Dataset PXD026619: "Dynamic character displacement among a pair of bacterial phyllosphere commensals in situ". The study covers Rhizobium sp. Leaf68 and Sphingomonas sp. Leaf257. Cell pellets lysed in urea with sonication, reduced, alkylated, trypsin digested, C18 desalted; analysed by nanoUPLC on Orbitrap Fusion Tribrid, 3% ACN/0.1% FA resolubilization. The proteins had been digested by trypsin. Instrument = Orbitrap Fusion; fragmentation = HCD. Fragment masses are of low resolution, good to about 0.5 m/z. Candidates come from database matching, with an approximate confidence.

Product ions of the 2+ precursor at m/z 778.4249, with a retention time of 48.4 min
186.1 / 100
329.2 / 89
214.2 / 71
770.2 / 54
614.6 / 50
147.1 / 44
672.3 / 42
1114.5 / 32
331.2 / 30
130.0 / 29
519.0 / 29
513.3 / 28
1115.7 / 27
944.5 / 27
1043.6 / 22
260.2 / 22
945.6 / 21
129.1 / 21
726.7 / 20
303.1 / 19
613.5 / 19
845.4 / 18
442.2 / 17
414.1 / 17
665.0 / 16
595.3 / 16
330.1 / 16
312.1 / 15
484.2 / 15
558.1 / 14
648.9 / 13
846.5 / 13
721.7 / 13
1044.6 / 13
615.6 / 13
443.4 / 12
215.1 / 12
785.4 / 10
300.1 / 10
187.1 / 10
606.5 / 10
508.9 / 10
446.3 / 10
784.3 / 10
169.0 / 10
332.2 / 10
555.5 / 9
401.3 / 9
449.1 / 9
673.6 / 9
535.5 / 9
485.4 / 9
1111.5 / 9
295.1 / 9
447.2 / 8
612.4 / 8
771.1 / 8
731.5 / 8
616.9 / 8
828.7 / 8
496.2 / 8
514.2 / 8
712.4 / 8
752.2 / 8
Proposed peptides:
  NVDIAVVNREDAIK [confident]
Modified residues: none; Formula: C66H114N20O23; Error: -0.8 ppm; Share of listed intensity explained: 66%; Bonds covered: 11 of 13; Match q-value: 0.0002; Precursor neutral mass: 1554.835 Da
What each peak is: 129.1 is y1-H2O; 130.0 is y1-NH3; 147.1 is y1; 186.1 is a2; 214.2 is b2; 260.2 is y2; 312.1 is b3-NH3; 329.2 is b3; 331.2 is y3; 442.2 is b4; 446.3 is y4; 496.2 is b5-NH3; 513.3 is b5; 514.2 is b5 iso1; 595.3 is b6-NH3; 612.4 is b6; 613.5 is b11++; 614.6 is y11++; 672.3 is y12++; 712.4 is y13-H2O++; 731.5 is y6; 770.2 is parent-NH3++; 845.4 is y7; 944.5 is y8; 1043.6 is y9; 1044.6 is y9 iso1; 1114.5 is y10; 1115.7 is y10 iso1